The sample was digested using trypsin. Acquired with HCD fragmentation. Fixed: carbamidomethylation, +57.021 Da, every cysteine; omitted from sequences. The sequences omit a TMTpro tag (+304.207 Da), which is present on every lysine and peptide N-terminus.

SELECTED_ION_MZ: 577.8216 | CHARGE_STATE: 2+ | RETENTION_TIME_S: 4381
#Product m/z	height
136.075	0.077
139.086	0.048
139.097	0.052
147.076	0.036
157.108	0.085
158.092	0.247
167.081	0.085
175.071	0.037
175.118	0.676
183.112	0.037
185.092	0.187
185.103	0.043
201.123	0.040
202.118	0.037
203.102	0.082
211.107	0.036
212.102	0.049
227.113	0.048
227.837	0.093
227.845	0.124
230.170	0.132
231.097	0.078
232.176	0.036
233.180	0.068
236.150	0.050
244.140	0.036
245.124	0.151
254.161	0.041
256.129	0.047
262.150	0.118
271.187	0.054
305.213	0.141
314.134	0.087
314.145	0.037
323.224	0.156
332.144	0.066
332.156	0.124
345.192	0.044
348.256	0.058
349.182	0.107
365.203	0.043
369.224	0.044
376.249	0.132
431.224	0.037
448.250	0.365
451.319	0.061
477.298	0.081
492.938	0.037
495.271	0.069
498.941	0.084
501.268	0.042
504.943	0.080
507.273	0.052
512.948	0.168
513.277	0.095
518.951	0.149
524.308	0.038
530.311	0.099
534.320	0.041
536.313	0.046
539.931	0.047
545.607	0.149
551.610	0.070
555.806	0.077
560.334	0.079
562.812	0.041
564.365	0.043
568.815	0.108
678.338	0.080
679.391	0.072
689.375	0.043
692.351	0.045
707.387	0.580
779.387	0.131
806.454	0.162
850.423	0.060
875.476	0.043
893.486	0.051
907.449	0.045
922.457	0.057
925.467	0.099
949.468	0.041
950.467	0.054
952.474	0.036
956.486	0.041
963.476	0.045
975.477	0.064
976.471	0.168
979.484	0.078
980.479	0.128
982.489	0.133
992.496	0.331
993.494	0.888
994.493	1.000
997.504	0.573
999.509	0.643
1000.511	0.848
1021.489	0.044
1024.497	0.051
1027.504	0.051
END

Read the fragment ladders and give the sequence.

The uncharged mass of the precursor at m/z 577.8216 (2+) is 1153.629 Da.

y series read C-terminus first; origin at water plus a proton (19.018):
y1 175.118: +156.100 = R
y2 262.150: +87.032 = S
y3 349.182: +87.032 = S
y4 448.250: +99.068 = V
y6 678.338: +230.088 = a gap that fits E + T (order open)
y7 779.387: +101.049 = T
Spacing between the final y ion and MH+: 375.25 = A with the terminal +304.21

b fragments, read from the N-terminus, starting with one proton (1.007):
b1 376.249: +375.242 = A with the terminal +304.21
b2 477.298: +101.049 = T
b4 707.387: +230.089 = a gap that fits E + T, or M + V (order open)
b5 806.454: +99.067 = V
b6 893.486: +87.032 = S
Last b -> MH+ - H2O (whole peptide): 243.14 = a gap that fits R + S (order open)

That gives AT[gap 230.089]VSSR; these steps do not settle the rest.

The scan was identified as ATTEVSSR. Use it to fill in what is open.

TE weighs 230.090, for the gap of 230.089.
The peptide's calculated mass is 1153.626 Da.

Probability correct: 99%
Peak assignments:
ion	m/z
y(1)-H2O	157.108
y(1)-NH3	158.092
y(1)	175.118
y(2)-H2O	244.140
y(2)-NH3	245.124
y(2)	262.150
cleaved tag	305.213
internal-TTE-H2O	314.134
internal-TTE	332.144
y(3)-NH3	332.156
a(1)	348.256
y(3)	349.182
b(1)	376.249
y(4)-NH3	431.224
y(4)	448.250
b(2)	477.298
b(3)-H2O	560.334
precursor-H2O++	568.815
y(6)	678.338
a(4)	679.391
b(4)-H2O	689.375
b(4)	707.387
y(7)	779.387
b(5)	806.454
b(6)-H2O	875.476
b(6)	893.486